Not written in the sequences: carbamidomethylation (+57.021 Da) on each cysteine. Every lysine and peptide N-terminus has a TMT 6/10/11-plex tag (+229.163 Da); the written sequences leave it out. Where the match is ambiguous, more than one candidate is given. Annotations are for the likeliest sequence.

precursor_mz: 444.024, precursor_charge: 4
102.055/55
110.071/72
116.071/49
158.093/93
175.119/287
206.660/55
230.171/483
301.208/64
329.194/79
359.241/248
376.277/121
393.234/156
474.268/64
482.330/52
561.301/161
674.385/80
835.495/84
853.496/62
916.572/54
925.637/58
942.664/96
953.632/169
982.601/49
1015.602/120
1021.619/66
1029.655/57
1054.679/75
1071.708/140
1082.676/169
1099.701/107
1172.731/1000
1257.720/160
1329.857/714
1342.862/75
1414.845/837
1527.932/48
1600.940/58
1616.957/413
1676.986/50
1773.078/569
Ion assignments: 175.12 = y1 +R, 359.24 = y3 +LA, 474.27 = y4 +D, 561.30 = y5 +S, 674.39 = y6 +L, 1099.70 = b5, 1414.85 = b8 +LSD, 1527.93 = b9 +L, 158.09 = y1-NH3, 482.33 = b2-NH3, 953.63 = b4-NH3, 1082.68 = b5-NH3, 1071.71 = a5, 1773.08 = prec, 102.06 = imm(E), 230.17 = tag ion
Best hit: RINKELSDLAR, 99%
Modifications: only the fixed ones
Calculated monoisotopic mass: 1772.0674 Da
Matched intensity: 48%
From protein: Ubiquitin-conjugating enzyme E2 D3 (UBE2D3, P61077)
Location: 5-15
Taxon: Homo sapiens
Measured neutral mass: 1772.067 Da
Stretches of unproven order: R1-E5

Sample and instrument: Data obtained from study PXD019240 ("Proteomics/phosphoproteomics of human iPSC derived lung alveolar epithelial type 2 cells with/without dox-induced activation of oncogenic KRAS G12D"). organism=Homo sapiens. Sample details: strain: iPSC line with NKX2-1 GFP and SFTPC tdTomato reporters; material: iPSC-derived alveolar epithelial type 2 cells; genotype: doxycycline-inducible KRAS G12D in AAVS1; extract: whole proteome; tmt mix: doxycycline vs vehicle. The peptides result from digestion with trypsin. Data acquired on Q Exactive HF-X. Multiply charged fragments may be listed at their singly charged m/z, since the data were charge-deconvoluted.